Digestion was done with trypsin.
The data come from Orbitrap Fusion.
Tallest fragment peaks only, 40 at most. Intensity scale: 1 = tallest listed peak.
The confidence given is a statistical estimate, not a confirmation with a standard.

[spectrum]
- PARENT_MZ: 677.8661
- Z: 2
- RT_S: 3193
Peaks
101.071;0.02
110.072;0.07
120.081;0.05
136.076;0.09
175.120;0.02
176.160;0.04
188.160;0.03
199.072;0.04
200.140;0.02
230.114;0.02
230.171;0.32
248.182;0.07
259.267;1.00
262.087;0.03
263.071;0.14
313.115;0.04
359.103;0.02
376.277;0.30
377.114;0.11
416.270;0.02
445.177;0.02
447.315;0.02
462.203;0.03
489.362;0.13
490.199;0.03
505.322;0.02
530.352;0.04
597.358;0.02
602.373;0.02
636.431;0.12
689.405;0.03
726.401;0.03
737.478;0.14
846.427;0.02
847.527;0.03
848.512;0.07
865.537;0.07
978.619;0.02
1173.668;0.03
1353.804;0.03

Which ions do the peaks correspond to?
101.071 is imm. Q; 120.081 is imm. F; 199.072 is b2-CH4SO; 230.171 is tag ion; 263.071 is b2; 313.115 is b3-CH4SO; 359.103 is b3-H2O; 376.277 is y1; 377.114 is b3; 462.203 is a4; 489.362 is y2; 490.199 is b4; 636.431 is y3; 737.478 is y4; 847.527 is y5-H2O; 848.512 is y5-NH3; 865.537 is y5; 978.619 is y6

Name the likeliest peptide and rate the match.
M[Oxidation]DNIQTFIK[TMT6plex] (confidence 0.99)

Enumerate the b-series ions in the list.
b2, b3 and b4.

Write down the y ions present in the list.
y1, y2, y3, y4, y5 and y6.

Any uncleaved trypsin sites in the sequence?
Count: 0.

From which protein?
Transcription-repair-coupling factor (mfd, P37474), residues 1 to 9.